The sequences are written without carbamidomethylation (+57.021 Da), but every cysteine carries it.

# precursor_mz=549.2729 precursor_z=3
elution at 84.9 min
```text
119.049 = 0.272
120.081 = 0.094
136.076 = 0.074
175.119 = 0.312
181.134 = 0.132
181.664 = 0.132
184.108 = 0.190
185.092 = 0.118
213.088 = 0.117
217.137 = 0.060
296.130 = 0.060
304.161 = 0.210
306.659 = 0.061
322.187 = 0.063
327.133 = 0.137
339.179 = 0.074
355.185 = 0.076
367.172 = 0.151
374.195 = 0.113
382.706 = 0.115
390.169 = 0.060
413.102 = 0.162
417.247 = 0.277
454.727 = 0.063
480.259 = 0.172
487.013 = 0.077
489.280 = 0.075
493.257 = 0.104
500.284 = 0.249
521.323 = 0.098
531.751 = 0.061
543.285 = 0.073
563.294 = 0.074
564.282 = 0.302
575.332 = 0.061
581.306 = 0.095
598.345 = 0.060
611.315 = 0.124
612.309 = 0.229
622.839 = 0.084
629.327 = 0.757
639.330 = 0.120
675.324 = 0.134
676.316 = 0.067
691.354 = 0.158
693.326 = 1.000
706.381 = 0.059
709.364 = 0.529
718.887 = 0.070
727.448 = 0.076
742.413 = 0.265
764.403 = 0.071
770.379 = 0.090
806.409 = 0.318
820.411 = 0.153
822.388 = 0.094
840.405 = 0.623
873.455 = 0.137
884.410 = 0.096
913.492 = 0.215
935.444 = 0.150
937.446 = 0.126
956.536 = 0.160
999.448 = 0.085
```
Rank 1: ATGHITQMIEM(ox)IER (prob. 99%)
Modified residues: oxidation on M11
Molecular formula: C68H116N20O23S2
Source protein: Cysteine--tRNA ligase (cysS, P9WFW1)
Species: Mycobacterium tuberculosis
Observed mass: 1644.797 Da
Stretches of unproven order: A1-H4
Peak labels: 175.119 is y1 | 304.161 is y2 | 417.247 is y3 | 564.282 is y4 | 693.326 is y5 | 806.409 is y6 | 937.446 is y7 | 367.172 is b4 | 480.259 is b5 | 581.306 is b6 | 709.364 is b7 | 355.185 is b7^2 | 840.405 is b8 | 500.284 is y4-CH4SO | 629.327 is y5-CH4SO | 742.413 is y6-CH4SO | 873.455 is y7-CH4SO | 563.294 is b6-H2O | 691.354 is b7-H2O | 822.388 is b8-H2O | 339.179 is a4 | 390.169 is internal-IEM(ox)

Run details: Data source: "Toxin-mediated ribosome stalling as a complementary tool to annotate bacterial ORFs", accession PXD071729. Species: Mycobacterium tuberculosis H37Rv. enzyme=trypsin. Instrument for these spectra: Orbitrap Eclipse.